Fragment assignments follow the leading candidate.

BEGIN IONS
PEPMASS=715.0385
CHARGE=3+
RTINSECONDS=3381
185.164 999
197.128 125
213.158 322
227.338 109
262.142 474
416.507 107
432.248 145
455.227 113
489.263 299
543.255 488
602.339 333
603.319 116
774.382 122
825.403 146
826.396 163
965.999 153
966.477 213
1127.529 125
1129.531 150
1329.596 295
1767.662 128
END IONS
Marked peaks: [(262.14, "y2 +DK"), (432.25, "y4 +GI"), (489.26, "y5 +G"), (602.34, "y6 +I"), (774.38, "y8 +GD"), (213.16, "b2 +IV"), (185.16, "a2")]
Likeliest peptide: IVAGTGTIDRDGNVGDIGGIDK
Estimated confidence: 0.60
Other candidates: other (0.40)
Measured neutral mass: 2142.094 Da

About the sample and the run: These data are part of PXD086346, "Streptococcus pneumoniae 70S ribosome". The sample was obtained from Streptococcus pneumoniae TIGR4. Sample details: strain: TIGR4; material: purified 70S ribosome; genotype: wild type; extract: in-gel trypsin digest, three gel slices. enzyme=trypsin. Spectra were acquired on Q Exactive HF.